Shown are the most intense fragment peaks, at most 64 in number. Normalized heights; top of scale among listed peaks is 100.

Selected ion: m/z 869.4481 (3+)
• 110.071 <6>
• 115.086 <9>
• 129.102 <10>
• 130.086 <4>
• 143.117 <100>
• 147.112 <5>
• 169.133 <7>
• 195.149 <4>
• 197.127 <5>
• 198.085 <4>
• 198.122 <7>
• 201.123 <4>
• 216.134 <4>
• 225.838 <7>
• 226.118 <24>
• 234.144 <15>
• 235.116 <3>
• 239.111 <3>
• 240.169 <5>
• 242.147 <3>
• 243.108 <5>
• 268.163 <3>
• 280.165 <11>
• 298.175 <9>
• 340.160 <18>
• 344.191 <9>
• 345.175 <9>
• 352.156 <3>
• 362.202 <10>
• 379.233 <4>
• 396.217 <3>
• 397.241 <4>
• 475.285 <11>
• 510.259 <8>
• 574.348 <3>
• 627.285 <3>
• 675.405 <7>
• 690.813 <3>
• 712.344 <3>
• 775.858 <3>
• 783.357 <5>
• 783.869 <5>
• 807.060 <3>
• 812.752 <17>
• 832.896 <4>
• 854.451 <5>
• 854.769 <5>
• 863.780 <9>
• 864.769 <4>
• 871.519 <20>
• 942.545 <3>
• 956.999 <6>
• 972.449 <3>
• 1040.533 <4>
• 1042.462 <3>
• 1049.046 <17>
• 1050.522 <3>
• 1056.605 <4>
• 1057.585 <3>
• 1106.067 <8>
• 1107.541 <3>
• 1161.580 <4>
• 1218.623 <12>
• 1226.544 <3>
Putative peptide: [Carbamidomethyl]-IPQNPSPHTHQQQNAPVTVIQSK (prob. 0.90)
Modified residues: carbamidomethylation on the N-terminus
Calculated monoisotopic mass: 2605.3361 Da
Matched intensity: 83%
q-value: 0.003
Order not fixed by the main ion series: P5-S6, P7-Q13, P16-V17
Explained peaks: 110.07 is H immonium, 129.10 is y1-H2O, 130.09 is y1-NH3, 143.12 is a1, 147.11 is y1, 169.13 is internal PV-CO, 197.13 is internal PV, 198.12 is internal PQ-CO, 201.12 is internal VT, 216.13 is y2-H2O, 226.12 is internal PQ, 234.14 is y2, 235.12 is internal PH, 239.11 is internal HT, 240.17 is a2, 242.15 is internal IQ, 243.11 is internal QN, 268.16 is b2, 280.17 is internal PVT-H2O, 298.18 is internal PVT, 340.16 is internal PQN, 344.19 is y3-H2O, 345.18 is y3-NH3, 362.20 is y3, 379.23 is y7-NH3++, 396.22 is b3, 397.24 is internal PVTV, 475.29 is y4, 510.26 is b4, 574.35 is y5, 675.41 is y6, 812.75 is y22+++, 832.90 is b14++, 863.78 is parent-NH3+++, 871.52 is y8, 942.55 is y9, 957.00 is y17++, 1040.53 is y19-NH3++, 1049.05 is y19++, 1056.61 is y10, 1106.07 is y20++, 1161.58 is y21-NH3++, 1218.62 is y22++

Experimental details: Species of origin: Homo sapiens. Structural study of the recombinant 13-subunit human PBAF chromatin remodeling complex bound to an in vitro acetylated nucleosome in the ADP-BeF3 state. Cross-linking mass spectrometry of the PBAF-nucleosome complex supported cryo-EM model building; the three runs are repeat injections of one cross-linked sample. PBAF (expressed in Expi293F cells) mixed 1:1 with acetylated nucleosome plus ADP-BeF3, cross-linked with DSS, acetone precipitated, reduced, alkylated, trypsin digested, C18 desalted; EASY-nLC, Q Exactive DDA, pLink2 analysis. The sample: strain: Expi293F; material: purified recombinant PBAF complex bound to acetylated nucleosome; treatment: DSS cross-linking with ADP-BeF3. Cleavage enzyme: trypsin. MS2 spectra: HCD, acquired on Q Exactive.